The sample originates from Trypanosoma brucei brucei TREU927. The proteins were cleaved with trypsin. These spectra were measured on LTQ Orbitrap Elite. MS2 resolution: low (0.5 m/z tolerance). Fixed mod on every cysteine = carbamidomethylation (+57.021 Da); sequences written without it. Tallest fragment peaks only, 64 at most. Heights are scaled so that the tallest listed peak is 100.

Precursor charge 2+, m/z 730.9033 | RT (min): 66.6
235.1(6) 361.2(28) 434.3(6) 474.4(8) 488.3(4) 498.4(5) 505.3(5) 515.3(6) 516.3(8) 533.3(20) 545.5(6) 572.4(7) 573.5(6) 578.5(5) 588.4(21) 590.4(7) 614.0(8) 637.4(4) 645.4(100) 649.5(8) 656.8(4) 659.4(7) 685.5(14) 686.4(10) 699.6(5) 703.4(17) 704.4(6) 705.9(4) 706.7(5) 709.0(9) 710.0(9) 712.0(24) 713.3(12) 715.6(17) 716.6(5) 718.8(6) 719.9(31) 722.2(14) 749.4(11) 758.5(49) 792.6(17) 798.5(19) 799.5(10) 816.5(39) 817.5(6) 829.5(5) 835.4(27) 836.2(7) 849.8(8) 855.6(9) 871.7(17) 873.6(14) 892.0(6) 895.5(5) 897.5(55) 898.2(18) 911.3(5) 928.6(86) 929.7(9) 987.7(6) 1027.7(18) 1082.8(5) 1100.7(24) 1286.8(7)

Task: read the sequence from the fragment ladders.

The 2+ precursor at m/z 730.9033 corresponds to a neutral mass of 1459.792 Da.

y-ion series, C-terminus onward, starting at 19.018 (water plus a proton):
y2 361.2: +342.2 = tentatively R + W, order unknown
y3 474.4: +113.2 = L/I
y4 588.4: +114.0 = N
y5 645.4: +57.0 = G
y6 758.5: +113.1 = L/I
y7 871.7: +113.2 = L/I
y8 928.6: +56.9 = G
y9 1027.7: +99.1 = V
From: last y ion; to: whole peptide (MH+); difference: 433.1 = a gap, not read here

b ions in order from the N-terminus, measured from a proton (1.007):
b2 235.1: +234.1 = tentatively A + Y, or F + S, or H + P, or M(+15.99) + S, order unknown
b4 434.3: +199.2 = tentatively A + K/Q, order unknown
b5 533.3: +99.0 = V
b6 590.4: +57.1 = G
b7 703.4: +113.0 = L/I
b8 816.5: +113.1 = L/I
b9 873.6: +57.1 = G
b10 987.7: +114.1 = N
b11 1100.7: +113.0 = L/I
b12 1286.8: +186.1 = W
Remaining mass between the last b ion and MH+ - H2O: 156.0 = R

Sequence with mass gaps: {234.1}{199.2}VGLLGNLWR. Read L as L or I.

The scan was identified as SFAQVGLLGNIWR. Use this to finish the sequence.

234.1 = SF (calculated 234.100)
199.2 = AQ (calculated 199.096)
Peptide mass: 1459.794 Da (calculated).

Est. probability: 99%
Fragment assignments: y2 at 361.2, y3 at 474.4, y4 at 588.4, y5 at 645.4, y6 at 758.5, y7 at 871.7, y8 at 928.6, y9 at 1027.7, y10(2+) at 578.5, y11(2+) at 614.0, b2 at 235.1, b4 at 434.3, b5 at 533.3, b6 at 590.4, b7 at 703.4, b8 at 816.5, b9 at 873.6, b10 at 987.7, b11 at 1100.7, b12 at 1286.8, b5-18 at 515.3, b5-17 at 516.3, b6-18 at 572.4, b7-18 at 685.5, b8-18 at 798.5, b9-18 at 855.6, b11-18 at 1082.8, a5 at 505.3, p-18(2+) at 722.2, b7 isotope at 704.4, b8 isotope at 817.5, y8 isotope at 929.7